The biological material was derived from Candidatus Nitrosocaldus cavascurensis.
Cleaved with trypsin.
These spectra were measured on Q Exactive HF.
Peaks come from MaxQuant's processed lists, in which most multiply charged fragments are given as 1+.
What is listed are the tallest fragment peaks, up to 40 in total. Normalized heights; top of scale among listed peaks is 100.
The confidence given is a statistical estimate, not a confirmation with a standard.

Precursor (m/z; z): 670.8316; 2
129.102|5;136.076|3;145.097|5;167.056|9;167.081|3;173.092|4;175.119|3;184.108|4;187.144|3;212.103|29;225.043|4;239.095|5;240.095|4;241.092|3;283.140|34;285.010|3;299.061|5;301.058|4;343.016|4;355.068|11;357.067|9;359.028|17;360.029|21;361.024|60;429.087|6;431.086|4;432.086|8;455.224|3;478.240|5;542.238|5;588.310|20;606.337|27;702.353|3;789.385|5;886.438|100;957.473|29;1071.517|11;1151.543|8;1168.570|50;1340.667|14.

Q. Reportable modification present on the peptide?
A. No modification to report.

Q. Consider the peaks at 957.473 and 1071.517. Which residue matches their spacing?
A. With a residue mass of 114.043, asparagine (N) matches the gap of 114.044.

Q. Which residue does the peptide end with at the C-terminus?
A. Residue: arginine (R).

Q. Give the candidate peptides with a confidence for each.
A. TAPNAPSNPATGSR - 0.99

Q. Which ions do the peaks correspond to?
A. {"a2": 145.097, "b2": 173.092, "y1": 175.119, "internal PN-CO": 184.108, "internal PN": 212.103, "internal APN": 283.140, "b5": 455.224, "y6": 588.310, "y7": 702.353, "y8": 789.385, "y9": 886.438, "y10": 957.473, "y11": 1071.517, "y12-NH3": 1151.543, "y12": 1168.570}

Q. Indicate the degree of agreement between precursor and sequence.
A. Error in ppm: +0.5 (calculated m/z 670.8313).

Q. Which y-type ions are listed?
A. y1, y6, y7, y8, y9, y10, y11 and y12.

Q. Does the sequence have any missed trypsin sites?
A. None.